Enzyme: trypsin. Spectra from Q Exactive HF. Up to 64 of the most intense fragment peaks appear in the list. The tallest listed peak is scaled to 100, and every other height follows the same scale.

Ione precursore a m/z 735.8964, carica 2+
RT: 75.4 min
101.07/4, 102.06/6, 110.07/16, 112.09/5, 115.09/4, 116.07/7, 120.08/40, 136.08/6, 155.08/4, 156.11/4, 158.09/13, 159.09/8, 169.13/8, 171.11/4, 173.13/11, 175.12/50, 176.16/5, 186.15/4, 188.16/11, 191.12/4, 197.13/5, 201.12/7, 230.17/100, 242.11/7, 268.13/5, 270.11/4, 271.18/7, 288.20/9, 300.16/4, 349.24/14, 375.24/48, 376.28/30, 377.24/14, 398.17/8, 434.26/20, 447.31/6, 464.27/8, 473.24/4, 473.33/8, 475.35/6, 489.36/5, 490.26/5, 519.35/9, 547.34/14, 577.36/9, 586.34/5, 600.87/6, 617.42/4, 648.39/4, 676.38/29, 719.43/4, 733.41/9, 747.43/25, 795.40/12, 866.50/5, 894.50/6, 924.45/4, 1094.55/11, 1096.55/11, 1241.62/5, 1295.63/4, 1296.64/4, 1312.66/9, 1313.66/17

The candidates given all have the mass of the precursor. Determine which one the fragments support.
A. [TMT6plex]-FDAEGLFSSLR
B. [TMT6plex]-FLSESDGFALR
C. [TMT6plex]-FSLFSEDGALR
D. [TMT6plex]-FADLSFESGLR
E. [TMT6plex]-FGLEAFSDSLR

The answer is E. Series b and y, matched ions: 7 for A, 5 for B, 6 for C, 6 for D and 14 for E.

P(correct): 99%
Interpreted peaks: 230.17 intact tag, 175.12 y1, 375.24 y3, 120.08 F immonium, 676.38 b4, 747.43 b5, 434.26 b2, 377.24 b1, 349.24 a1, 547.34 b3, 158.09 y1-NH3, 795.40 y7, 173.13 int(SL-CO), 1094.55 y10, 1096.55 b8, 519.35 a3, 288.20 y2, 201.12 int(SL), 271.18 y2-NH3, 102.06 E immonium, 894.50 b6, 112.09 R-NH3 immonium, 866.50 a6, 490.26 y4, 924.45 y8, 473.24 y4-NH3, 171.11 int(GL), 300.16 int(GLE), 719.43 a5, 648.39 a4